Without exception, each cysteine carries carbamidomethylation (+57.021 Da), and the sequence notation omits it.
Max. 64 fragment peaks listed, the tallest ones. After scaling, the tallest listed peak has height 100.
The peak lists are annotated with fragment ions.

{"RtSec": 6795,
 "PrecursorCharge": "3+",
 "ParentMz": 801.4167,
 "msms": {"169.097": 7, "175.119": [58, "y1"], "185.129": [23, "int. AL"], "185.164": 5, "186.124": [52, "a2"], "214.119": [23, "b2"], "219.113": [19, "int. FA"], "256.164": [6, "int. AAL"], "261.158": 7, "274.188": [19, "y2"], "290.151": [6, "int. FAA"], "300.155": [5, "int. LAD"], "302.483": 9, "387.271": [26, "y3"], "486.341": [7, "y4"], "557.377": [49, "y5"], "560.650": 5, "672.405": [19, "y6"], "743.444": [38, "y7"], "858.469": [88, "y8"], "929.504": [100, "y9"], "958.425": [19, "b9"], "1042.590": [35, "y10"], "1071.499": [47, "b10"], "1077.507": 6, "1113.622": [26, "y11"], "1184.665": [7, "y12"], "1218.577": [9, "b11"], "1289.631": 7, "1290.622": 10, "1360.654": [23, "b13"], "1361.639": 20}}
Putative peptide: NVDGTDREALFAALADADAVLVR, 99%
Mods: none; Formula: C103H168N30O36; Calculated monoisotopic mass: 2401.2238 Da; Bond coverage: 15 of 22; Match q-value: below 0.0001; Neutral mass: 2401.228 Da; Order not fixed by the main ion series: N1-V2, D3-A9

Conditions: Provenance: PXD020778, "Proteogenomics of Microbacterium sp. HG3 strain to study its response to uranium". The sample material stems from Microbacterium sp. Recorded for this sample: strain: HG3. Proteolysis was carried out with trypsin. Note that the instrument was Q Exactive HF.